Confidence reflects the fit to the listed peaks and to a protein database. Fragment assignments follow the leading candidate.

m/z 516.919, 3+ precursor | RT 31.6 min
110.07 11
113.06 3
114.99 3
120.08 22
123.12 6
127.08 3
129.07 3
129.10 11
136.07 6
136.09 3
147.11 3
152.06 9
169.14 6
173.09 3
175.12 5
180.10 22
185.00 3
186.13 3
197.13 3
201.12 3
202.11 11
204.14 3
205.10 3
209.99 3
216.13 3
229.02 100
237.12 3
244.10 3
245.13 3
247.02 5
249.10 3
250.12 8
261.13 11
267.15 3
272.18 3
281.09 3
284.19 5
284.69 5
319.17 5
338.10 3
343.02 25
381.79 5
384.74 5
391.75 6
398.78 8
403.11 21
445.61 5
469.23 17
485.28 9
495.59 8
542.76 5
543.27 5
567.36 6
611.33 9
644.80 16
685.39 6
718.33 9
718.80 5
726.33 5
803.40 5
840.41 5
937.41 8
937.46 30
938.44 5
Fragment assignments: y8 = 937.46, F immonium = 120.08, y8^2 = 469.23, y11^2 = 644.80, H immonium = 110.07, b2 = 261.13, y5 = 611.33, y12^2 = 718.33, y1 = 175.12, y9^2 = 542.76, y7 = 840.41
Peptide candidates:
1) LM[+15.9949]GFFPNDHEVAR (99%)
PTMs: oxidation on M2
Formula: C69H101N19O20S
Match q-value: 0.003
Observed mass: 1547.735 Da
Order not shown by the fragments: G3-F4, N7-D8, H9-A12

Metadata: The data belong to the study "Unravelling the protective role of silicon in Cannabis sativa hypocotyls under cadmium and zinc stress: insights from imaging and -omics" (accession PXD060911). This one is from Cannabis sativa. Recorded for this sample: material: hypocotyl; treatment: cadmium + silicon. The digest was prepared with trypsin. These are CID spectra acquired on TripleTOF 6600.